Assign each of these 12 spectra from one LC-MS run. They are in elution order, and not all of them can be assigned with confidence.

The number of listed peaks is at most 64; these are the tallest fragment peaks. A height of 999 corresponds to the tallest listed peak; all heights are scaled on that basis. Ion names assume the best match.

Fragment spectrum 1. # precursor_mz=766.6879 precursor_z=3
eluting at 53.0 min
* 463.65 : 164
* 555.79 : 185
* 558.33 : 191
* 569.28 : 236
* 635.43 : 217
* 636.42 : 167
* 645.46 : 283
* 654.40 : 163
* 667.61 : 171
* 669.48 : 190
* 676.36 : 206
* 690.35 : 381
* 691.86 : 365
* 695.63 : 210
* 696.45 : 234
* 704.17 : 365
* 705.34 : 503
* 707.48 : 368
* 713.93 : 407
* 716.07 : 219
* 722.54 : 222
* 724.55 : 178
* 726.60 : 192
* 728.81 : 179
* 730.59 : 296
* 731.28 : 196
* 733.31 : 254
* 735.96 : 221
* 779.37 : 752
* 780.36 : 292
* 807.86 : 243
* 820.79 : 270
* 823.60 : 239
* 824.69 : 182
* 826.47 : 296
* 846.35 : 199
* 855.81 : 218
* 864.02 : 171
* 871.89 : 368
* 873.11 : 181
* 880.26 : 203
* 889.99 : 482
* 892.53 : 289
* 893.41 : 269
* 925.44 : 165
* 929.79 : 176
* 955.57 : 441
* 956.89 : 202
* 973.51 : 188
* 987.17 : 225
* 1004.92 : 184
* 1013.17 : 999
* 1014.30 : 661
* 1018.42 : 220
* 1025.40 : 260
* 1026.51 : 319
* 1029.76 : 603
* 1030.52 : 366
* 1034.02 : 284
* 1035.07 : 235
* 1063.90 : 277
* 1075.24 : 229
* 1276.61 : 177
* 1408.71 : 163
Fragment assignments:
ion	m/z
y_5	635.43
y_6	722.54
y_7	779.37
y_8	892.53
y_9	1029.76
y_11++	645.46
y_12++	713.93
y_16++	955.57
y_7 iso1	780.36
Interpretation: C[Carbamidomethyl]LNNQQLHFLHIGSC[Carbamidomethyl]QDGR as its M+1 isotope (tentative); C[Carbamidomethyl]LN[Deamidated]NQQLHFLHIGSC[Carbamidomethyl]QDGR (speculative); C[Carbamidomethyl]LNN[Deamidated]QQLHFLHIGSC[Carbamidomethyl]QDGR (speculative)
Protein's organism: Homo sapiens
Neutral mass: 2297.042 Da (M+1 peak)

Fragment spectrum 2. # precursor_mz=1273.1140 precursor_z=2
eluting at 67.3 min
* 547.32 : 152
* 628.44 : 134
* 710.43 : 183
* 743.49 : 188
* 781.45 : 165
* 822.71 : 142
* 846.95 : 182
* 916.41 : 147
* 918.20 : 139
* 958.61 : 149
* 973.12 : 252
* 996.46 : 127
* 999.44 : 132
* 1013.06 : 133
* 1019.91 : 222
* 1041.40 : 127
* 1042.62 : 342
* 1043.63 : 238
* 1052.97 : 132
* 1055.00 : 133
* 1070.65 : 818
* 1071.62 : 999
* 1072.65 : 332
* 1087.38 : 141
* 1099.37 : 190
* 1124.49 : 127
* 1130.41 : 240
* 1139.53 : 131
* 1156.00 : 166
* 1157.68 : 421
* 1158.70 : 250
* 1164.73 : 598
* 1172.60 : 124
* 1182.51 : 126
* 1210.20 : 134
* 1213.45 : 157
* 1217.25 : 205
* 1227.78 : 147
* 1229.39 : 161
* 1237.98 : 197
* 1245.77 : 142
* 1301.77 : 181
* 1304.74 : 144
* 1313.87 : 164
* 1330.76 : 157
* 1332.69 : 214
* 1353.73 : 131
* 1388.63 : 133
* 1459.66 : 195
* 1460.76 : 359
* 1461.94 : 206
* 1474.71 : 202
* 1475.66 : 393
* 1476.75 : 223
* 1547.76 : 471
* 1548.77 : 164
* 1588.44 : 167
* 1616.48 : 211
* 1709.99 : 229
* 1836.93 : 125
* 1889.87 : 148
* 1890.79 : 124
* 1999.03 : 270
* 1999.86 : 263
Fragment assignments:
ion	m/z
y_5	547.32
y_6	710.43
y_12	1388.63
y_13	1475.66
y_17	1889.87
b_7	743.49
b_10	1070.65
b_11	1157.68
b_14	1460.76
b_15	1547.76
b_18	1999.03
b_21++	1164.73
a_6	628.44
a_10	1042.62
b_11 iso1	1158.70
b_14 iso1	1461.94
y_13 iso1	1476.75
b_15 iso1	1548.77
y_17 iso1	1890.79
b_18 iso1	1999.86
Interpretation: GMTRPLSTLISSSQ[Deamidated]SC[Carbamidomethyl]QYTLDAK (speculative); GMTRPLSTLISSSQSC[Carbamidomethyl]Q[Deamidated]YTLDAK (speculative)
Neutral mass: 2544.213 Da

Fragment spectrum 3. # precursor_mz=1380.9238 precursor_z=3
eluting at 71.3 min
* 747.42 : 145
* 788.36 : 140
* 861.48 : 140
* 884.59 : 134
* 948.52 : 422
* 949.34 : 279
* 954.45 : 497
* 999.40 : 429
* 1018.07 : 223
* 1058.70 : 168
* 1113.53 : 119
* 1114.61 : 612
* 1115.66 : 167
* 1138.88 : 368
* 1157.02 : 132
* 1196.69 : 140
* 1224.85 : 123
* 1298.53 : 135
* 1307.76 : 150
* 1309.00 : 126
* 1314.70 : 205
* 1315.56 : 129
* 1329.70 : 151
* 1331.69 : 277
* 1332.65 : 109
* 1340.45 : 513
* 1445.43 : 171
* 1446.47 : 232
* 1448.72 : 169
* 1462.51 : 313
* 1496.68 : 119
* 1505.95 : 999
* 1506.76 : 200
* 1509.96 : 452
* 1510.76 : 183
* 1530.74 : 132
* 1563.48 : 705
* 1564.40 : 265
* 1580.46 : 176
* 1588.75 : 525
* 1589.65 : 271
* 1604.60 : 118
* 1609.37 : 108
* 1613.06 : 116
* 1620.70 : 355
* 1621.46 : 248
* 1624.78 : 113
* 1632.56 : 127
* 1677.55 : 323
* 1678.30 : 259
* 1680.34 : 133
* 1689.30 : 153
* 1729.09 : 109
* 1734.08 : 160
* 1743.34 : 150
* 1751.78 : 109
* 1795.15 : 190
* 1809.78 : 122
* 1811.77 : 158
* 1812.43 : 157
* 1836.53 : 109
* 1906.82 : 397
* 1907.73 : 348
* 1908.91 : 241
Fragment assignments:
ion	m/z
y_6	747.42
y_8	861.48
y_9	948.52
y_14	1509.96
y_15	1624.78
y_17	1809.78
y_18	1906.82
y_19++	1018.07
y_21++	1138.88
y_23++	1224.85
y_25++	1340.45
y_28++	1505.95
y_29++	1563.48
y_30++	1620.70
y_31++	1677.55
y_33++	1811.77
b_6	788.36
b_8-NH3	999.40
b_13-H2O	1604.60
b_23-H2O++	1307.76
b_27-H2O++	1530.74
b_9-H2O or b_30+++	1113.53
y_27++ or b_12	1462.51
y_9 iso1	949.34
y_18 iso1	1907.73
Interpretation: QLYDHMIDDSMIC[Carbamidomethyl]AGN[Deamidated]LQKPGQDTC[Carbamidomethyl]QGDSGGPLTC[Carbamidomethyl]EK (tentative); QLYDHMIDDSMIC[Carbamidomethyl]AGNLQ[Deamidated]KPGQDTC[Carbamidomethyl]QGDSGGPLTC[Carbamidomethyl]EK (speculative); QLYDHMIDDSMIC[Carbamidomethyl]AGNLQKPGQ[Deamidated]DTC[Carbamidomethyl]QGDSGGPLTC[Carbamidomethyl]EK (speculative); QLYDHMIDDSMIC[Carbamidomethyl]AGNLQKPGQDTC[Carbamidomethyl]Q[Deamidated]GDSGGPLTC[Carbamidomethyl]EK (speculative)
Protein's organism: Homo sapiens
Neutral mass: 4139.750 Da

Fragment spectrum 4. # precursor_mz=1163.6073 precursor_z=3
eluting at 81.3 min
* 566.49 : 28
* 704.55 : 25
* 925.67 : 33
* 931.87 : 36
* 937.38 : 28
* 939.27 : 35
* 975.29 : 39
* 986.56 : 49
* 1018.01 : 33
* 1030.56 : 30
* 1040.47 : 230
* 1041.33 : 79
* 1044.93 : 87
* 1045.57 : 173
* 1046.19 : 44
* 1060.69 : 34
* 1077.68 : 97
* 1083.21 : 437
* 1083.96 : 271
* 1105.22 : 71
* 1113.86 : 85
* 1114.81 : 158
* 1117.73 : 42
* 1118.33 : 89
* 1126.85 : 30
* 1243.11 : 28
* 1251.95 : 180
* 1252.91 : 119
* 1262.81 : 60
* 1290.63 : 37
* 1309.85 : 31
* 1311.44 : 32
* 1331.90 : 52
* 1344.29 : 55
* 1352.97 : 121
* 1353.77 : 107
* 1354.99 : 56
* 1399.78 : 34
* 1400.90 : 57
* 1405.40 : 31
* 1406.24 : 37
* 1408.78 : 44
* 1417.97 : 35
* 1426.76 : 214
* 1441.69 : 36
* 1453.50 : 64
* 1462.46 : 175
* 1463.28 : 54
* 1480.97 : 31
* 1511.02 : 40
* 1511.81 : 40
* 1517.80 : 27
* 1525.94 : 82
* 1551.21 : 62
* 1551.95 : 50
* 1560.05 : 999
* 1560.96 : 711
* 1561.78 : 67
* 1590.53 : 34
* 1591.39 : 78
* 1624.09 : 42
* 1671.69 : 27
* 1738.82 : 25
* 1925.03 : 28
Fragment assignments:
ion	m/z
y_13	1408.78
y_19++	1045.57
y_20++	1113.86
y_22++	1251.95
y_23++	1309.85
y_24++	1352.97
y_25++	1426.76
y_26++	1462.46
y_28++	1560.05
y_29+++	1083.21
b_5	566.49
b_9	986.56
b_11	1262.81
b_12	1399.78
b_25++	1405.40
b_29++	1590.53
Interpretation: LKKPVAFSDYIHPVC[Carbamidomethyl]LPDRETAASLLQ[Deamidated]AGYK (good)
Formula: C159H250N40O46S
Calculated monoisotopic mass: 3487.8174 Da
Precursor mass error: -5.0 ppm
Intensity explained: 43%
Cleavages seen: 12 of 30
Protein's organism: Homo sapiens
Neutral mass: 3487.800 Da
Order taken from the database: L1-K2, P4-V5, Y10-I11, P13-D18, R19-L25, L26-G29, Y30-K31

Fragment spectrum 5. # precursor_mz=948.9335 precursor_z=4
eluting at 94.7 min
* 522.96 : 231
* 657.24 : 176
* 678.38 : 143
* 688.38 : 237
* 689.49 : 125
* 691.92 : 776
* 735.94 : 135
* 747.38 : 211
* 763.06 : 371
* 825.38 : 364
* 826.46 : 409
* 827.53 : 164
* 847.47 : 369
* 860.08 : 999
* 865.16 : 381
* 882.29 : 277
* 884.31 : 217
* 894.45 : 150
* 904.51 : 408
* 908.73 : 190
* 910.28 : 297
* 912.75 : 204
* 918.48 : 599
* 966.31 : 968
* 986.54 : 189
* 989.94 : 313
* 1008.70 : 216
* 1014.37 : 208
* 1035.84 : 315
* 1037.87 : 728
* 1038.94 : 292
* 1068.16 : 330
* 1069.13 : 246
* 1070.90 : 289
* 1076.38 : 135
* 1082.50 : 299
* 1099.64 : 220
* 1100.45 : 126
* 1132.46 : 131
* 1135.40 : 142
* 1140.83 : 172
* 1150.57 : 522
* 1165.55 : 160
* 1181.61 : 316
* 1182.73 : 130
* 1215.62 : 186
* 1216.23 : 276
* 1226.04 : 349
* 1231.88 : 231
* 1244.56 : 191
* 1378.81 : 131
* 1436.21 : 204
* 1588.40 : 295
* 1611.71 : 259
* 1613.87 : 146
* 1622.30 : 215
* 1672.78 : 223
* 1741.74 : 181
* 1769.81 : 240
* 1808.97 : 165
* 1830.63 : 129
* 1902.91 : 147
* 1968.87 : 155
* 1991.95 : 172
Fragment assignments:
ion	m/z
y_5	678.38
y_6	825.38
y_9	1082.50
y_10	1181.61
y_14++	747.38
y_16++	860.08
y_22++	1226.04
y_27+++	1035.84
b_6	688.38
b_17++	1037.87
b_22+++	847.47
b_24+++	904.51
b_26+++	966.31
b_27+++	989.94
b_32+++	1216.23
b_15-H2O	1741.74
b_6 iso1	689.49
y_10 iso1	1182.73
Interpretation: LDTSRDGWHSWPIAHQWPQGPSAVDAAFSWEEK as its M+1 isotope (tentative); LDTSRDGWHSWPIAHQ[Deamidated]WPQGPSAVDAAFSWEEK (speculative); LDTSRDGWHSWPIAHQWPQ[Deamidated]GPSAVDAAFSWEEK (speculative)
Neutral mass: 3791.705 Da (M+1 peak)

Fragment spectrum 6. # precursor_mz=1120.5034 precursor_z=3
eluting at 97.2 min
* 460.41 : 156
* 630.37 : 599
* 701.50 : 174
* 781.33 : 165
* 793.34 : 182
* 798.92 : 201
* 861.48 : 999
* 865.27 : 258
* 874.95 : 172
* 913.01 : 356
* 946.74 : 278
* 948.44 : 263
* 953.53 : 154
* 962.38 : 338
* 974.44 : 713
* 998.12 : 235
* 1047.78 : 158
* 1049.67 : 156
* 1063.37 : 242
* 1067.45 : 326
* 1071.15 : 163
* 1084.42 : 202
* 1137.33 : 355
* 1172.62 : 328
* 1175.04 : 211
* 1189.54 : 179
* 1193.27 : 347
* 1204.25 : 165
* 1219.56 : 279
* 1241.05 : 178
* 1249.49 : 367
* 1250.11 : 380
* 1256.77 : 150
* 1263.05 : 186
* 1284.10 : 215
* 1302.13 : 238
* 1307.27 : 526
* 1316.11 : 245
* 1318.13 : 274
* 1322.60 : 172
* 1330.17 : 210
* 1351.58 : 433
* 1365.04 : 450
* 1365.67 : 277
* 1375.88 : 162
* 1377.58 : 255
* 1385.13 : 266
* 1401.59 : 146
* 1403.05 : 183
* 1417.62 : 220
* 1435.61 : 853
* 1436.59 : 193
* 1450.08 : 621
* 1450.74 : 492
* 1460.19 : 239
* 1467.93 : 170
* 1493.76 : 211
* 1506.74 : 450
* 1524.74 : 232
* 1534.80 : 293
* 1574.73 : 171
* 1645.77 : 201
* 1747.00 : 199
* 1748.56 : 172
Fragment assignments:
ion	m/z
y_6	630.37
y_7	701.50
y_8	861.48
y_9	974.44
y_11	1219.56
y_13	1435.61
y_14	1534.80
y_28++	1574.73
b_16++	913.01
b_17++	962.38
b_21++	1193.27
b_22++	1249.49
b_24++	1365.04
b_26++	1450.08
b_27++	1506.74
y_13-H2O	1417.62
b_17-H2O++	953.53
b_22-NH3++ or b_22-H2O++	1241.05
y_13 iso1	1436.59
Interpretation: IPVVPHNEC[Carbamidomethyl]SEVMSNMVSENMLC[Carbamidomethyl]AGILGDR as its M+1 isotope (good)
Formula: C138H228N40O47S5
Calculated monoisotopic mass: 3357.5284 Da
Intensity explained: 42%
Cleavages seen: 10 of 29
Protein's organism: Homo sapiens
Neutral mass: 3358.488 Da (M+1 peak)
Order taken from the database: I1-P2, V3-M16, S18-E19, N20-M21, G25-I26, G28-R30

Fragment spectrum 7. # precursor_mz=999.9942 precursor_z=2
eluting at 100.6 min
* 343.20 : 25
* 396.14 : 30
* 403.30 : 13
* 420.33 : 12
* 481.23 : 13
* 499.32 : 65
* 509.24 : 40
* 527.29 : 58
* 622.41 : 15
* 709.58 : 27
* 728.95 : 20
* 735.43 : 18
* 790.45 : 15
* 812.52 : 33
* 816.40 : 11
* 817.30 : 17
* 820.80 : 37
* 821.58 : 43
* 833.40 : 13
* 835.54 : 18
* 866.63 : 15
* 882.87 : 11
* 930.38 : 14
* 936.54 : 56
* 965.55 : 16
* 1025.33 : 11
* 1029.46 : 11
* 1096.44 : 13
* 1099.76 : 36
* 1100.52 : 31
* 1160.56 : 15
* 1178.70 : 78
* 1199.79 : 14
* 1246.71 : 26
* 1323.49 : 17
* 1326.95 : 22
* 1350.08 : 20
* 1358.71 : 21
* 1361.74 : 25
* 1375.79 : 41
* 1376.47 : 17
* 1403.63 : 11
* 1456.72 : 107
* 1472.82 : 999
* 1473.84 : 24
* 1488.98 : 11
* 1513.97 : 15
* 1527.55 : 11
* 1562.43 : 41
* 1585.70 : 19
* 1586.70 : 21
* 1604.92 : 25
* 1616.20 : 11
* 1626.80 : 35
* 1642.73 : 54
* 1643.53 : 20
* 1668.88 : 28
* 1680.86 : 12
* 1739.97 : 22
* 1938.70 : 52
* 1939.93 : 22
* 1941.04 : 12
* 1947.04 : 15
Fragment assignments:
ion	m/z
y_7	821.58
y_8	936.54
y_9	1099.76
y_10	1246.71
y_11	1375.79
y_12	1472.82
b_5	527.29
b_10	1178.70
b_12	1456.72
b_14	1626.80
b_15	1739.97
y_11-NH3	1358.71
b_4-H2O	396.14
b_5-H2O	509.24
b_7-H2O	735.43
a_5	499.32
y_12 iso1	1473.84
Interpretation: [Formyl]-KEAGIPEFYDYDVALIK (good)
Formula: C94H139N19O29
Calculated monoisotopic mass: 1997.9986 Da
Precursor mass error: -12.4 ppm
Intensity explained: 65%
Cleavages seen: 9 of 16
Protein's organism: Homo sapiens
Neutral mass: 1997.974 Da
Order taken from the database: K1-I5, Y11-D12, V13-A14, I16-K17

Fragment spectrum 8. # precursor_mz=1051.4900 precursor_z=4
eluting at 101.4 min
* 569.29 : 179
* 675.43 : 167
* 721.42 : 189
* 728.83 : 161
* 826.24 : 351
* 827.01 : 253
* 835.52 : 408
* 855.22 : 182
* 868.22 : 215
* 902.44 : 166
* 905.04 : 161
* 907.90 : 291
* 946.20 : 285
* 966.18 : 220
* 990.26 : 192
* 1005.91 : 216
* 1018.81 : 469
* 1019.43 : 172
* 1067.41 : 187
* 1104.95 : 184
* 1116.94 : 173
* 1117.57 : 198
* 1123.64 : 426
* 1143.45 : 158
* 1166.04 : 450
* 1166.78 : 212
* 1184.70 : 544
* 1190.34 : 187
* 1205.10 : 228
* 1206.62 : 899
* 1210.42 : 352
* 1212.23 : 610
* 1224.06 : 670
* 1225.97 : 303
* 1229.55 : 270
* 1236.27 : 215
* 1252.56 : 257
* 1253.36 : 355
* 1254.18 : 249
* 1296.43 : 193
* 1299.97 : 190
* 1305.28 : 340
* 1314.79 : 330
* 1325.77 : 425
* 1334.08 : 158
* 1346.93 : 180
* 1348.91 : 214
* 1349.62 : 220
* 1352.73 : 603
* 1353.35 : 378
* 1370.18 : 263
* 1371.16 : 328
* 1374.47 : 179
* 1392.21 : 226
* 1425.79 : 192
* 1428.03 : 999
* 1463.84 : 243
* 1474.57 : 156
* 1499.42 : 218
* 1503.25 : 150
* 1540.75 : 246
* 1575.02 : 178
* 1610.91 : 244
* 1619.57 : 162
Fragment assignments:
ion	m/z
y_7	835.52
y_12	1348.91
y_13	1463.84
y_24++	1296.43
y_35+++	1212.23
y_38+++	1325.77
b_5	569.29
b_12	1184.70
b_23++	1190.34
b_24++	1225.97
b_27++	1370.18
b_28++	1428.03
b_30++	1540.75
Interpretation: VQQNVPSGTDTGDPQSKPLGDWAAGTMDPESSIFIEDAIK as its M+1 isotope (fair); VQQNVPSGTDTGDPQ[Deamidated]SKPLGDWAAGTMDPESSIFIEDAIK (speculative)
Neutral mass: 4201.931 Da (M+1 peak)

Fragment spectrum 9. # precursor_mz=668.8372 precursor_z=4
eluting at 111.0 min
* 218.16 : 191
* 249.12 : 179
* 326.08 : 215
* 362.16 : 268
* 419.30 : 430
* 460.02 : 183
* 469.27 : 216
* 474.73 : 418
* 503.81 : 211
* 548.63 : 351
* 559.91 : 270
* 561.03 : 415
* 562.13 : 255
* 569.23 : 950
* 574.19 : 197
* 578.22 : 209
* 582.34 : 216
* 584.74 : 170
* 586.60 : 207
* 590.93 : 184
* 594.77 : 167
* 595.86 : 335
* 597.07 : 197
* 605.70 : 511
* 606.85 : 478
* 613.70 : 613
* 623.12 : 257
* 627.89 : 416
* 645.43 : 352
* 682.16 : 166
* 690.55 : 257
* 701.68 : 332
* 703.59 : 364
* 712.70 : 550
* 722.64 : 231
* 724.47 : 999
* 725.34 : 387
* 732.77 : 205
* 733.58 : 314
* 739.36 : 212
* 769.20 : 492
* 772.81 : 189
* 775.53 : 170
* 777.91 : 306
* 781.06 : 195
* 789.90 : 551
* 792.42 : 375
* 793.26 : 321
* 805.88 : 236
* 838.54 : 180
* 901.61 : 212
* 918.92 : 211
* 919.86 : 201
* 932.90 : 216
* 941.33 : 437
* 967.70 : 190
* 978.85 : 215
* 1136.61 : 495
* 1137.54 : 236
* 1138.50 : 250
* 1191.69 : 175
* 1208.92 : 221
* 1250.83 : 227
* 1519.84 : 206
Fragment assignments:
ion	m/z
y_5	574.19
y_6	645.43
y_7	792.42
y_10	1136.61
y_14++	789.90
y_16++	918.92
b_6	722.64
b_7++	419.30
b_9++	548.63
b_12++	712.70
b_13++	769.20
b_16++	941.33
b_16+++	627.89
y_7-NH3	775.53
b_10-NH3	1191.69
b_12-H2O++	703.59
b_3-NH3 or b_6++	362.16
y_10 iso1	1137.54
Interpretation: LKHELTDEELQSLFT[Dehydrated]NFANVVDK (speculative); LKHELTD[Dehydrated]EELQSLFTNFANVVDK (speculative); LKHELTDE[Dehydrated]ELQSLFTNFANVVDK (speculative); LKHELT[Dehydrated]DEELQSLFTNFANVVDK (speculative)
Neutral mass: 2671.320 Da

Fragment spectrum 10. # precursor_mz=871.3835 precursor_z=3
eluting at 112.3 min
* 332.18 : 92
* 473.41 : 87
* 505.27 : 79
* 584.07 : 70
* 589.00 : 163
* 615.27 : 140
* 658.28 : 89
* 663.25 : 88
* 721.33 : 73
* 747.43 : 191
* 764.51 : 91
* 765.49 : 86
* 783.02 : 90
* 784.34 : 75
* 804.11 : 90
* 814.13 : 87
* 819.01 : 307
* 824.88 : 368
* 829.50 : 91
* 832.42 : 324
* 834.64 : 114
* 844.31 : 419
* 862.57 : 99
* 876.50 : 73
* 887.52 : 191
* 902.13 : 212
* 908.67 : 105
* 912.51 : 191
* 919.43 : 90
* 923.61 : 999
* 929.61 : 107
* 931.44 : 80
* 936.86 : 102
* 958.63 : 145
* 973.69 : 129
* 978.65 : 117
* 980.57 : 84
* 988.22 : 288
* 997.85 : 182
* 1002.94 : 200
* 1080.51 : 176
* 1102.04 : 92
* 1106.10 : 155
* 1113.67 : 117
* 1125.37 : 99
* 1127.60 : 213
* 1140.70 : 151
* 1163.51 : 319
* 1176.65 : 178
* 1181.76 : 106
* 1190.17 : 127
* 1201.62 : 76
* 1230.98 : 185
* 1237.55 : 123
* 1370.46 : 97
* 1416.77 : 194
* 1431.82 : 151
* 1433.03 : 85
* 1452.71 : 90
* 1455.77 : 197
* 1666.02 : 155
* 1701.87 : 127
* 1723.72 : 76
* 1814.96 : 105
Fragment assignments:
ion	m/z
y_6	658.28
y_8	887.52
y_11	1176.65
b_10	1163.51
b_15++	819.01
b_16	1723.72
b_16++	862.57
b_17++	919.43
b_21++	1140.70
y_12-H2O++	615.27
b_7-NH3	784.34
Interpretation: TTPC[Carbamidomethyl]EVIDSC[Carbamidomethyl]TVAMASNDTPEGVR as its M+2 isotope (fair)
Neutral mass: 2611.129 Da (M+2 peak)

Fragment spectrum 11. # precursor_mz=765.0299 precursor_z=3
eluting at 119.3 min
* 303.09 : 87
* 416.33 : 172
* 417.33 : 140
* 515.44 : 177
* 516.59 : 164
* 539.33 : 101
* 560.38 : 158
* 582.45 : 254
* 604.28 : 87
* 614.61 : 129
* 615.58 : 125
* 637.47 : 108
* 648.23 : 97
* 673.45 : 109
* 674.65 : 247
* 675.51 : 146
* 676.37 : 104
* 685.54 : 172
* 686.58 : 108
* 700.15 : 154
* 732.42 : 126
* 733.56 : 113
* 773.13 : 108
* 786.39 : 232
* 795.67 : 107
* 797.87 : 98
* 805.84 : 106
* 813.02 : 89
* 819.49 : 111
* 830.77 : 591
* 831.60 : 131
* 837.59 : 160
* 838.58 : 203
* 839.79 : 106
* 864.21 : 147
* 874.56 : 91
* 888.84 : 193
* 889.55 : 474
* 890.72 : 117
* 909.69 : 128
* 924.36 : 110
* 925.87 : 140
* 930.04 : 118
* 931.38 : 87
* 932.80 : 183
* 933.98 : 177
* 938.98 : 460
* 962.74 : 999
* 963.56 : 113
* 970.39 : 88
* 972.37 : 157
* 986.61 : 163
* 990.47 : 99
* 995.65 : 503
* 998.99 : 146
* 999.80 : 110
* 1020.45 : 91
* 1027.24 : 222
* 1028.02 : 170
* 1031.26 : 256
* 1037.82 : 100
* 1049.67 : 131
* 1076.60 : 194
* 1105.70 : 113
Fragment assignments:
ion	m/z
y_17++	962.74
y_18++	1027.24
b_17++	930.04
b_18++	986.61
y_8 or y_19++	1076.60
Interpretation: [Formyl]-IVEGSDAEIGMSPWQVMLFR (good)
Formula: C102H157N25O31S2
Calculated monoisotopic mass: 2292.0919 Da
Precursor mass error: -10.5 ppm
Intensity explained: 15%
Cleavages seen: 4 of 19
Protein's organism: Homo sapiens
Neutral mass: 2292.068 Da
Order taken from the database: I1-V2, G4-M17, F19-R20

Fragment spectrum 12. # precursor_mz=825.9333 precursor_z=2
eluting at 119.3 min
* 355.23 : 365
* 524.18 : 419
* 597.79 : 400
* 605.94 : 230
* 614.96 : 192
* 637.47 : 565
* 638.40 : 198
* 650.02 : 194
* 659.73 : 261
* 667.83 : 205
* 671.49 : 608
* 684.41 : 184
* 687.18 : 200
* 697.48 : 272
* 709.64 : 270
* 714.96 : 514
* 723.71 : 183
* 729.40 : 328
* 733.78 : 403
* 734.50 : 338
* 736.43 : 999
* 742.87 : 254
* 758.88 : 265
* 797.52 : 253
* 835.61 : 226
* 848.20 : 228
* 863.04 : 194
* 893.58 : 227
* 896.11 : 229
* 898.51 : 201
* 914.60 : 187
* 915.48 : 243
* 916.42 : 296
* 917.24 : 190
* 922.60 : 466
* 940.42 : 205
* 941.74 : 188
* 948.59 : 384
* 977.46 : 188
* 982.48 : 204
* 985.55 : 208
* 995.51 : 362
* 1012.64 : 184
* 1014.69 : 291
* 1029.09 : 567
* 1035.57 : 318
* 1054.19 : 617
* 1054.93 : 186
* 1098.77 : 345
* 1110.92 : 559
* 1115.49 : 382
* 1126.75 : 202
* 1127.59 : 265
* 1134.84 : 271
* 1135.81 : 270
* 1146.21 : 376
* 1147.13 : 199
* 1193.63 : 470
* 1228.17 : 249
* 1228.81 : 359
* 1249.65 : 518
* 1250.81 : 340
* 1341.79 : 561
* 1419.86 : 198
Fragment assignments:
ion	m/z
y_6	637.47
y_7	736.43
y_9	922.60
y_10	1035.57
b_8	729.40
b_10	915.48
b_11	1014.69
b_12	1115.49
b_13	1228.81
b_14	1341.79
y_6 iso1	638.40
Interpretation: VGLSGMAIADVTLLSGF (good)
Formula: C74H123N17O23S
Calculated monoisotopic mass: 1649.8698 Da
Precursor mass error: -10.8 ppm
Intensity explained: 23%
Cleavages seen: 7 of 16
Neutral mass: 1649.852 Da
Cleavage: one end was not made by the enzyme
Order taken from the database: V1-A7, A9-D10, S15-F17

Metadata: Species of origin: Homo sapiens. Experimental condition: material: blood plasma, immunodepleted of 14 abundant proteins. The peptides come from proteins digested with trypsin. Instrument: LTQ Orbitrap Elite; fragmentation: CID. The fragment scans are low resolution (about ±0.5 m/z).